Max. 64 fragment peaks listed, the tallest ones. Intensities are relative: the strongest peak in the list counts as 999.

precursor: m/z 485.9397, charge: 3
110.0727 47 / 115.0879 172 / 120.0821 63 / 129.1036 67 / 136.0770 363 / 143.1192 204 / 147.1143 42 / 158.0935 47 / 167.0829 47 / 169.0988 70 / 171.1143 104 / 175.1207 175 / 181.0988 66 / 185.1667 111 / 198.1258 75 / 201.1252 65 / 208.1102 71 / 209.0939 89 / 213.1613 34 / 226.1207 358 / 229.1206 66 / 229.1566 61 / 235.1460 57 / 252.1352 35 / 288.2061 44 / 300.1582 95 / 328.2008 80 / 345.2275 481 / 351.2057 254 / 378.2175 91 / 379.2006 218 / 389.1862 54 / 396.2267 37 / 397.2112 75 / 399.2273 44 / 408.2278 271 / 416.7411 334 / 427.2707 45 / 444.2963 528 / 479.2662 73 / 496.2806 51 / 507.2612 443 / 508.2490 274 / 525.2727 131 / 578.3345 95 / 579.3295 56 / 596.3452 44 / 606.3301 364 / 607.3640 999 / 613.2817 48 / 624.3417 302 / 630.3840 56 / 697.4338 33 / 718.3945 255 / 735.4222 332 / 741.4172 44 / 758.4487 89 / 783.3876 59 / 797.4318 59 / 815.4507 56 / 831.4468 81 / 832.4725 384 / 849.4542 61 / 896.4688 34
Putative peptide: QPAVEVPQYVGIR (almost certain, 99%)
Chemical formula: C66H106N18O19; Theoretical neutral mass: 1454.7882 Da; Precursor error: +6.2 ppm; Source protein: Tubulin monoglycylase TTLL3 (TTLL3, Q9Y4R7); Order not shown by the fragments: Q1-P2, A3-V4
Identified fragments:
110.0727 47 ? / 115.0879 172 ? / 120.0821 63 ? / 129.1036 67 ? / 136.0770 363 imm(Y) / 143.1192 204 int. AV-28 / 147.1143 42 ? / 158.0935 47 y1-17 / 167.0829 47 ? / 169.0988 70 int. PA / 171.1143 104 int. AV / 175.1207 175 y1 / 181.0988 66 ? / 185.1667 111 ? / 198.1258 75 a2 / 201.1252 65 int. VE-28 / 208.1102 71 b2-18 / 209.0939 89 b2-17 / 213.1613 34 ? / 226.1207 358 b2 / 229.1206 66 int. VE / 229.1566 61 ? / 235.1460 57 ? / 252.1352 35 ? / 288.2061 44 y2 / 300.1582 95 int. AVE / 328.2008 80 y3-17 / 345.2275 481 y3 / 351.2057 254 ? / 378.2175 91 b4-18 / 379.2006 218 b4-17 / 389.1862 54 int. PQY / 396.2267 37 b4 / 397.2112 75 int. PAVE / 399.2273 44 int. AVEV / 408.2278 271 y7-17(2+) / 416.7411 334 y7(2+) / 427.2707 45 y4-17 / 444.2963 528 y4 / 479.2662 73 ? / 496.2806 51 int. PAVEV / 507.2612 443 b5-18 / 508.2490 274 b5-17 / 525.2727 131 b5 / 578.3345 95 ? / 579.3295 56 ? / 596.3452 44 a6 / 606.3301 364 b6-18 / 607.3640 999 y5 / 613.2817 48 ? / 624.3417 302 b6 / 630.3840 56 ? / 697.4338 33 ? / 718.3945 255 y6-17 / 735.4222 332 y6 / 741.4172 44 ? / 758.4487 89 ? / 783.3876 59 ? / 797.4318 59 ? / 815.4507 56 y7-17 / 831.4468 81 b8-18 / 832.4725 384 y7 / 849.4542 61 b8 / 896.4688 34 ?

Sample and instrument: The sample analysed here came from Homo sapiens. Enzymatic digestion was performed using trypsin. Peptide fragmentation: HCD.